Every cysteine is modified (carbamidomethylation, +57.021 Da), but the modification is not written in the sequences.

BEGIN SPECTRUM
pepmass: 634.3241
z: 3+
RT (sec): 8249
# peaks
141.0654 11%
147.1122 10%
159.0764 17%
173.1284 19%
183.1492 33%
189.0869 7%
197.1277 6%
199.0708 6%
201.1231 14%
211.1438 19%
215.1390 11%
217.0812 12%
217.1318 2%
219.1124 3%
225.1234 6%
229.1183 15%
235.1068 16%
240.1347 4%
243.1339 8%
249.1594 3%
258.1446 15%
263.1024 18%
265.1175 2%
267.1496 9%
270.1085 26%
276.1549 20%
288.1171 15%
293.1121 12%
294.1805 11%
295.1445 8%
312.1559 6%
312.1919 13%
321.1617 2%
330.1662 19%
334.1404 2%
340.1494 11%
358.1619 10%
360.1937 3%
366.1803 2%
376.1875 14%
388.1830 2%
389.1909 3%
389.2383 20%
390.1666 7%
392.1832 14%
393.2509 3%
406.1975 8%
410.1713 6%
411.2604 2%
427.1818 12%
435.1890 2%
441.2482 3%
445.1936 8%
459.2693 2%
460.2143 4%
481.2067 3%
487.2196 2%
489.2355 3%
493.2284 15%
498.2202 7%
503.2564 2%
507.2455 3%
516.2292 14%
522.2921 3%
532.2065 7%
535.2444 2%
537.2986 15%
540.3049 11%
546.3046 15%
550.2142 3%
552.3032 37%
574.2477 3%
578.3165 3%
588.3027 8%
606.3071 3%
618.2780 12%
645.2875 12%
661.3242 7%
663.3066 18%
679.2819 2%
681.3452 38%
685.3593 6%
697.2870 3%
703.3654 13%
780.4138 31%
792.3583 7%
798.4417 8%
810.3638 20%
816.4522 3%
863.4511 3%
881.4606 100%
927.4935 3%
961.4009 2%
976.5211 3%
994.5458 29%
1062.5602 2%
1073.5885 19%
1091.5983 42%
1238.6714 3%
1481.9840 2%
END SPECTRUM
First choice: ASELDFFPLTVEYIEK, probability 99%
Chemical formula: C90H133N17O28 | Calculated monoisotopic mass: 1899.9506 Da | Precursor error: -0.1 ppm | Explained intensity: 84% | Bond coverage: 13 of 15 | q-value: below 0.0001 | Source protein: Polyribonucleotide nucleotidyltransferase (pnp, Q6MMS2) | Organism: Bdellovibrio bacteriovorus | Residues the ladder does not order: A1-S2, L4-D5
Ion assignments:
- y7, 881.46
- y9, 1091.60
- y5, 681.35
- y4, 552.30
- internal PL-CO, 183.15
- y6, 780.41
- y8, 994.55
- b3-H2O, 270.11
- y2, 276.15
- b7, 810.36
- y3, 389.24
- internal SEL, 330.17
- y9-H2O, 1073.59
- internal PL, 211.14
- internal TV-CO, 173.13
- internal DF, 263.10
- b2, 159.08
- internal DF-CO, 235.11
- internal TVEY, 493.23
- y2-H2O, 258.14
- b3, 288.12
- y9++, 546.30
- internal LD, 229.12
- y9-H2O++, 537.30
- b5, 516.23
- internal VEY, 392.18
- internal LDF, 376.19
- internal TV, 201.12
- internal PLT, 312.19
- internal PLTVEY, 703.37
- internal EY, 293.11
- b6-H2O, 645.29
- internal SE, 217.08
- internal ELD-H2O, 340.15
- b2-H2O, 141.07
- internal PLT-H2O, 294.18
- internal LT, 215.14
- internal PLTVE, 540.30
- internal ELD, 358.16
- y1, 147.11
- internal FF-CO, 267.15
- internal EYI, 406.20
- internal EL, 243.13
- internal SELD, 445.19
- internal FF, 295.14
- internal SE-CO, 189.09
- b5-H2O, 498.22
- b7-H2O, 792.36
- internal SE-H2O, 199.07
- internal LT-H2O, 197.13
- internal DFF, 410.17
- internal EL-H2O, 225.12
- internal SEL-H2O, 312.16
- y7-H2O, 863.45
- y10, 1238.67
- internal EY-CO, 265.12
- internal PLTV, 411.26

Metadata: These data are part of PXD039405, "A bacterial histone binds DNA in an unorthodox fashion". Sample conditions: organism: Bdellovibrio bacteriovorus; material: cells; extract: whole cell extract; method: Q Exactive, HCD, 120 min gradient. The digesting enzyme was trypsin. The experiment used HCD for fragmentation.